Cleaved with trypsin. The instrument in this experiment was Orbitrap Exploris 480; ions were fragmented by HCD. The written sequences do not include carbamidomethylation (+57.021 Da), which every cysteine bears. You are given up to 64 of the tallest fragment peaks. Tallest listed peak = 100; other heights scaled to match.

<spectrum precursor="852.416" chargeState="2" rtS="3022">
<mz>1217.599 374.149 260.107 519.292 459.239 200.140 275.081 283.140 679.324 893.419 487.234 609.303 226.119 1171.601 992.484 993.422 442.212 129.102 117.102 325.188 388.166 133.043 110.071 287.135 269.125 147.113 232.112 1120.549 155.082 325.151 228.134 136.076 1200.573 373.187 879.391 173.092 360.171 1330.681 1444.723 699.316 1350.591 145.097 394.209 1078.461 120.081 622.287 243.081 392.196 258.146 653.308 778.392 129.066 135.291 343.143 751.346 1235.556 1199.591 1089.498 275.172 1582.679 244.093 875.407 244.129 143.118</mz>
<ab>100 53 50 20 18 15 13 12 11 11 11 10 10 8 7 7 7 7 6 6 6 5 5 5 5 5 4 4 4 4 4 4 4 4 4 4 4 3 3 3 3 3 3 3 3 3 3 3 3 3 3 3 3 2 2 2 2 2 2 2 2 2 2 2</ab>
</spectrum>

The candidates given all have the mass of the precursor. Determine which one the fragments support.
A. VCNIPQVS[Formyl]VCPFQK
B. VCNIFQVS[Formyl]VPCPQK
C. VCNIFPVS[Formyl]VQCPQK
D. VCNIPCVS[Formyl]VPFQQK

VCNIPQVS[Formyl]VCPFQK (A). The b and y ion matches total 15 for A, 9 for B, 9 for C and 10 for D.

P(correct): 90%
What each peak is: y1+ (147.113), y2+ (275.172), y4+ (519.292), y5+ (679.324), y6+ (778.392), y7+ (893.419), y8+ (992.484), y9+ (1120.549), y10+ (1217.599), y10++ (609.303), y11+ (1330.681), y12+ (1444.723), b2+ (260.107), b3+ (374.149), b4+ (487.234), y1-H2O+ (129.102), y2-NH3+ (258.146), y7-H2O+ (875.407), y10-H2O+ (1199.591), y10-NH3+ (1200.573), a2+ (232.112), a4+ (459.239), internal-NI-CO (200.140), internal-PQ (226.119), internal-NI (228.134), internal-CN (275.081), internal-NIP (325.188), internal-PFQ (373.187), internal-CNI (388.166), internal-PQVS[Formyl]VC (699.316), F immonium (120.081), C(cam) immonium (133.043)